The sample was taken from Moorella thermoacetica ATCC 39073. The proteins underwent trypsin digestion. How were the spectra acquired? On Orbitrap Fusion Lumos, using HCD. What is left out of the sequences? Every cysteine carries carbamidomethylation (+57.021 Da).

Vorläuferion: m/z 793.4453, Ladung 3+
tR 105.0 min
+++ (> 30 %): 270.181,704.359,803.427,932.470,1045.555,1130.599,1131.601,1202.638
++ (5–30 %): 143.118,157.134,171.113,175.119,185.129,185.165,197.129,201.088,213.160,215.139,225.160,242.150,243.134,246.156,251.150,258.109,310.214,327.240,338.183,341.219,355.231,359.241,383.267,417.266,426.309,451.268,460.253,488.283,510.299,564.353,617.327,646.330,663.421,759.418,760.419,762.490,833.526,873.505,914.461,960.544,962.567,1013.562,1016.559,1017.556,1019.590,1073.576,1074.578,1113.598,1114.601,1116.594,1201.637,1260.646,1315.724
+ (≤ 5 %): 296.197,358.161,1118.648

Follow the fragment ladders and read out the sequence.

Given a precursor m/z of 793.4453 and a charge of 3+, the neutral mass equals 2377.314 Da.

y ions: C-terminus first, starting mass water plus a proton (19.018):
y1 175.119: +156.101 = R
y2 246.156: +71.037 = A
y3 359.241: +113.085 = L/I
y4 488.283: +129.042 = E
y5 617.327: +129.044 = E
y6 704.359: +87.032 = S
y7 803.427: +99.068 = V
y8 932.470: +129.043 = E
y9 1045.555: +113.085 = L/I
y10 1116.594: +71.039 = A
y12 1260.646: +144.052 = a gap that fits G + S (order open)
Subtracting the last y ion from MH+: 1117.68 = a stretch that the mass alone does not identify

b ladder (N-terminus first), start = proton (1.007):
b2 251.150: +250.143 = a gap that fits H + L/I (order open)
b3 338.183: +87.033 = S
b4 451.268: +113.085 = L/I
b5 564.353: +113.085 = L/I
b6 663.421: +99.068 = V
b7 762.490: +99.069 = V
b8 833.526: +71.036 = A
b9 962.567: +129.041 = E
b10 1019.590: +57.023 = G

The complement of y 1260.646 lies 99.09 from b 1019.590: V

These steps get as far as (250.143 Da)SLLVVAEGV(144.052 Da)ALEVSEELAR, leaving the gaps open. I and L are not distinguished.

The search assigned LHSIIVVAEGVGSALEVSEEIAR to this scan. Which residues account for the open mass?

250.143 Da is LH, whose residues add up to 250.143.
144.052 Da is GS, whose residues add up to 144.053.
Calculated mass 2377.285 Da; observed 2377.314 Da.

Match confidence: 90%
Peak identities:
internal VA-CO 143.118
internal AL-CO 157.134
internal VA 171.113
y1 175.119
internal AL 185.129
internal IV-CO 185.165
internal AE 201.088
internal IV 213.160
internal LE-CO 215.139
internal LE 243.134
y2 246.156
b2 251.150
internal AEG 258.109
internal VVA 270.181
b3 338.183
y3 359.241
internal IVVA 383.267
b8 2+ 417.266
b4 451.268
y4 488.283
b10 2+ 510.299
b5 564.353
y5 617.327
b6 663.421
y6 704.359
b7 762.490
y7 803.427
b8 833.526
y8-H2O 914.461
y8 932.470
b9 962.567
b10 1019.590
y9 1045.555
y10 1116.594
y12 1260.646